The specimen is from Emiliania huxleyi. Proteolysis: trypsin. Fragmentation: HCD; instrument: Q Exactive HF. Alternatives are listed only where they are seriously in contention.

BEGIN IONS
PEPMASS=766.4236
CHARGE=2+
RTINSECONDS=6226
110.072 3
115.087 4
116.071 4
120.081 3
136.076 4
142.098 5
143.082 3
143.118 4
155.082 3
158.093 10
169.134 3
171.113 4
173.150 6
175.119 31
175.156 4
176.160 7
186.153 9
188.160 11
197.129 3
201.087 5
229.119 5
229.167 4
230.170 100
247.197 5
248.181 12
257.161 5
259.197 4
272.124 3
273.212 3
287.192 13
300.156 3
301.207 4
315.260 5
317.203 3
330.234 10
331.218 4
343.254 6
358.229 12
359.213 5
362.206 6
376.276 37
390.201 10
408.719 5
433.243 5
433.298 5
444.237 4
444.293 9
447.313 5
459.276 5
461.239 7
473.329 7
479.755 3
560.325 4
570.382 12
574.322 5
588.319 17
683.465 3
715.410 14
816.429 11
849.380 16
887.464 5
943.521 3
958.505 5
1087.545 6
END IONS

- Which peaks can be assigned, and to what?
  376.28 y1+ +K(tmt), 473.33 y2+ +P, 570.38 y3+ +P, 683.47 y4+ +I, 390.20 b1+ +(tmt)-C(cam), 461.24 b2+ +A, 574.32 b3+ +I, 849.38 b5+ +C(cam)D, 362.21 a1+, 433.24 a2+, 230.17 tag ion

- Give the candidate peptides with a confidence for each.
  #1 (tmt)-C(cam)AIC(cam)DIPPK(tmt) (95%)
Apparently also in the isolation window: (tmt)-GATEIDAAEVAVR, charge 2, m/z 765.92; its peaks: 175.12 y1+, 358.23 b2+, 444.29 y4+, 459.28 b3+, 588.32 b4+, 715.41 y7+, 816.43 b6+, 887.46 b7+, 943.52 y9+, 958.51 b8+, 1087.55 b9+